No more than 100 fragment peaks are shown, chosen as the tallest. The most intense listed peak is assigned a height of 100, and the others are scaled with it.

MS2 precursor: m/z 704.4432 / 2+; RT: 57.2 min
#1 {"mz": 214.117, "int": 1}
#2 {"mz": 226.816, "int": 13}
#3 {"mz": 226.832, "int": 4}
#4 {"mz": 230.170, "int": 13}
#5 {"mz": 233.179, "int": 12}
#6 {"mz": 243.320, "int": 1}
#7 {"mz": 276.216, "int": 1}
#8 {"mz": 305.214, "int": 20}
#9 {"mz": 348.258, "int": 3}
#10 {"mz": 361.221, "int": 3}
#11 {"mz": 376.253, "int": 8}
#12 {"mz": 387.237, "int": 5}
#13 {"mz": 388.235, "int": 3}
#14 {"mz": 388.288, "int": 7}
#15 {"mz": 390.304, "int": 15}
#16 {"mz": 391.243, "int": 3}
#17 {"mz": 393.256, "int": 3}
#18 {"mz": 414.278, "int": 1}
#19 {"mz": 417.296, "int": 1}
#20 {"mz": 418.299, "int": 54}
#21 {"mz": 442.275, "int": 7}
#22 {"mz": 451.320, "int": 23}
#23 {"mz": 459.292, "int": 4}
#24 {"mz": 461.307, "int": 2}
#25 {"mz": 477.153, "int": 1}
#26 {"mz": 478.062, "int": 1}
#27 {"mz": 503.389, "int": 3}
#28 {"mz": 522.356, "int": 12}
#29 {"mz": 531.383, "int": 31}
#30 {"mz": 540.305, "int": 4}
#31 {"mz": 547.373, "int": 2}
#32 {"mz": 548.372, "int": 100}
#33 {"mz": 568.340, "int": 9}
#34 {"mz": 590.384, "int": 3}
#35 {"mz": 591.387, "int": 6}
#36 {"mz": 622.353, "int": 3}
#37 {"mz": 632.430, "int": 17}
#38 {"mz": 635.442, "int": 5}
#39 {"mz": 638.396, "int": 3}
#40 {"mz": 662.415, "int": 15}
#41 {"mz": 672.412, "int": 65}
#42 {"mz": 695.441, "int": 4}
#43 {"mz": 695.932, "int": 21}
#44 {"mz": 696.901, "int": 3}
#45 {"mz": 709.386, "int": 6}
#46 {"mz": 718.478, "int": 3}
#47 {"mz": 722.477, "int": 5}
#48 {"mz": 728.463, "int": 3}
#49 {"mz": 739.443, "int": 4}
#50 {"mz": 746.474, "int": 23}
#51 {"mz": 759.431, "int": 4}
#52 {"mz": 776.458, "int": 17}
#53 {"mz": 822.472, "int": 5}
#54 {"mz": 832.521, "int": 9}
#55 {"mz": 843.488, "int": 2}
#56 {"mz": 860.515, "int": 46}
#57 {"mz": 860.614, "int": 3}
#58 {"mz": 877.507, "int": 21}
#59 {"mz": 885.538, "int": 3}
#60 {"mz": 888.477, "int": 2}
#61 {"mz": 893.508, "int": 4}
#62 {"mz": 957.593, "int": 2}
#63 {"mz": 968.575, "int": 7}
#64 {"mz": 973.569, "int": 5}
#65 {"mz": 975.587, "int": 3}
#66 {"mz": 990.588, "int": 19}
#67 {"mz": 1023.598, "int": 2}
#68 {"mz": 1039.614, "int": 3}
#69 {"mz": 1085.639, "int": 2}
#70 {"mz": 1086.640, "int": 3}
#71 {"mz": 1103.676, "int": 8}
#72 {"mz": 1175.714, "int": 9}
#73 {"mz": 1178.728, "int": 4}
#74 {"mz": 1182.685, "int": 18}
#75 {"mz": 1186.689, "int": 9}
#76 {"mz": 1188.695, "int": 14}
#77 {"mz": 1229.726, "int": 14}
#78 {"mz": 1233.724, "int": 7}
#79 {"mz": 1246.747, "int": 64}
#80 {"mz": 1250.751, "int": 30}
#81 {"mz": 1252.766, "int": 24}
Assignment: [TMTpro]-LLTNNPK[TMTpro]
Probability: 99%
Formula: C51[13C]14H112N12[15N]4O17
Matched intensity: 49%
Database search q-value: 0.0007
Neutral mass: 1406.872 Da
Ion assignments: 305.21 -> whole tag, 390.30 -> a1, 418.30 -> b1, 451.32 -> y1, 503.39 -> a2, 531.38 -> b2, 548.37 -> y2, 632.43 -> b3, 662.42 -> y3, 695.44 -> parent-H2O 2+, 695.93 -> parent-NH3 2+, 718.48 -> a4, 728.46 -> b4-H2O, 746.47 -> b4, 759.43 -> y4-NH3, 776.46 -> y4, 832.52 -> a5, 843.49 -> b5-NH3, 860.52 -> b5, 877.51 -> y5, 973.57 -> y6-NH3, 990.59 -> y6

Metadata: The digest was prepared with trypsin. Which instrument? Orbitrap Fusion Lumos.